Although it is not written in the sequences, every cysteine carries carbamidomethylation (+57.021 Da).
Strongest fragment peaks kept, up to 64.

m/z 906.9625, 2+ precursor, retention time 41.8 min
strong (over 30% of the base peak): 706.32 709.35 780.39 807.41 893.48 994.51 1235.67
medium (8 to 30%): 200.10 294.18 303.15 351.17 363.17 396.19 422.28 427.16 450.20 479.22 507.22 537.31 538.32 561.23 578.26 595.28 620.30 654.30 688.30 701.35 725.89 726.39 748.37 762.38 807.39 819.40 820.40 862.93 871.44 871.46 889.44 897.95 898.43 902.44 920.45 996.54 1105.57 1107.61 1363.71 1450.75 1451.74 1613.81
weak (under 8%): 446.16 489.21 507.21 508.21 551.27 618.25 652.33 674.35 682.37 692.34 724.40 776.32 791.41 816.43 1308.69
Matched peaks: y2 +FK at 294.18 | y3 +K at 422.28 | y4 +D at 537.31 | y8 at 893.48 | y9 +T at 994.51 | y10 +L at 1107.61 | y11 +Q at 1235.67 | y13 +GA at 1363.71 | y13^2+ at 682.37 | y14 +S at 1450.75 | y14^2+ at 725.89 | y15 +Y at 1613.81 | y15^2+ at 807.41 | y16^2+ +Q at 871.44 | b2 +AQ at 200.10 | b3 +Y at 363.17 | b4 +S at 450.20 | b5 +G at 507.22 | b6 +A at 578.26 | b7 +Q at 706.32 | b8 +L at 819.40 | b9 +T at 920.45 | y16-NH3^2+ at 862.93 | b5-H2O at 489.21 | b6-NH3 at 561.23 | b7-H2O at 688.30 | b9-H2O at 902.44 | a5 at 479.22 | a8 at 791.41 | prec-H2O^2+ at 897.95 | y14^2+ 13C at 726.39
Top candidate: AQYSGAQLTVAGEDKFK
Chance of being right: 0.99
Other possibilities: none in contention
Modified residues: none
Formula: C80H125N21O27
Theoretical neutral mass: 1811.9054 Da
Precursor mass error: +2.8 ppm
Matched intensity: 58%
Bonds covered: 12 of 16
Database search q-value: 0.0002
Neutral mass: 1811.910 Da
Cleavage: one end was not made by the enzyme

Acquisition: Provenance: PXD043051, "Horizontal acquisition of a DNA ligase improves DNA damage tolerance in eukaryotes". Species: Adineta vaga. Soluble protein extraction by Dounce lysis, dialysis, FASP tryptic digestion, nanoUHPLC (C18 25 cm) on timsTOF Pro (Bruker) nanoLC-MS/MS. Sample details: material: whole animal soluble protein extract. Proteolysis was carried out with trypsin. The instrument in this experiment was timsTOF Pro.